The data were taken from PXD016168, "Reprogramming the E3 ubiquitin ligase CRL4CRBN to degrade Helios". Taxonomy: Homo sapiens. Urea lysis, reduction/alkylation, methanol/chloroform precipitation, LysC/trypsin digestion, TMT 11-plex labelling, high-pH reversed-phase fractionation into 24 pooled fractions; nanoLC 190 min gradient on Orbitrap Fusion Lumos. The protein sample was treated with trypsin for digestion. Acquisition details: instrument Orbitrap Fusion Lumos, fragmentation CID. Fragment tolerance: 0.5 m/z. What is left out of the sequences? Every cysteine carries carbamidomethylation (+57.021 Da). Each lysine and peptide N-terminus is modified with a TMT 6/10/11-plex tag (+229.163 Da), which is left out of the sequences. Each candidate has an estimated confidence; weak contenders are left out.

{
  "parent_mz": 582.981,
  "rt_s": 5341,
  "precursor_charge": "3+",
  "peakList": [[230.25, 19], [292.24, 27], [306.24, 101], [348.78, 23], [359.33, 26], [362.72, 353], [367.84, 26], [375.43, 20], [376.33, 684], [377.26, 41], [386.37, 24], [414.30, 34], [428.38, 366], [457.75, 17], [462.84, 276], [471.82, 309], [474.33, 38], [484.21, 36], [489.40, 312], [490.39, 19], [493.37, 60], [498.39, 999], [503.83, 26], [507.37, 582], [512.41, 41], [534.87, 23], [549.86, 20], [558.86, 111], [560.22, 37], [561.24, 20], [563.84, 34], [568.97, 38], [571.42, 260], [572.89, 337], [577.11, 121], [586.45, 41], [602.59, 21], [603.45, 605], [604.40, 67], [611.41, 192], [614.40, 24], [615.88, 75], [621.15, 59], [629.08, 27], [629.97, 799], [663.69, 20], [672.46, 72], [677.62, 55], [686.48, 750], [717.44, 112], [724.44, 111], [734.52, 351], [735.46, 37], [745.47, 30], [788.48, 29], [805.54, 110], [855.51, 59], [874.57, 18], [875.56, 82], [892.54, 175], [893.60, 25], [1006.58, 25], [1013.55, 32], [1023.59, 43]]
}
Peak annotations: 376.33 [y_1 +K] | 489.40 [y_2 +I] | 603.45 [y_3 +N] | 734.52 [y_4 +M] | 367.84 [y_4 2+] | 805.54 [y_5 +A] | 892.54 [y_6 +S] | 1023.59 [y_7 +M] | 512.41 [y_7 2+] | 568.97 [y_8 2+ +L] | 474.33 [b_2 +ED] | 611.41 [b_3 +H] | 306.24 [b_3 2+] | 724.44 [b_4 +L] | 362.72 [b_4 2+] | 855.51 [b_5 +M] | 428.38 [b_5 2+] | 471.82 [b_6 2+ +S] | 1013.55 [b_7 +A] | 507.37 [b_7 2+] | 572.89 [b_8 2+ +M] | 629.97 [b_9 2+ +N] | 686.48 [b_10 2+ +I] | 586.45 [y_3-NH3] | 717.44 [y_4-NH3] | 788.48 [y_5-NH3] | 875.56 [y_6-NH3] | 1006.58 [y_7-NH3] | 462.84 [b_6-H2O 2+] | 498.39 [b_7-H2O 2+] | 563.84 [b_8-H2O 2+] | 577.11 [precursor-H2O 3+] | 377.26 [y_1 isotope] | 490.39 [y_2 isotope] | 604.40 [y_3 isotope] | 735.46 [y_4 isotope] | 893.60 [y_6 isotope]
Possible sequences:
* EDHLMSAMNIK, 99%
Mods: only the fixed ones | Molecular formula: C69[13C]8H129N17[15N]2O22S2 | Calculated monoisotopic mass: 1745.9210 Da | Matched intensity: 88% | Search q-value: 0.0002 | Measured neutral mass: 1745.921 Da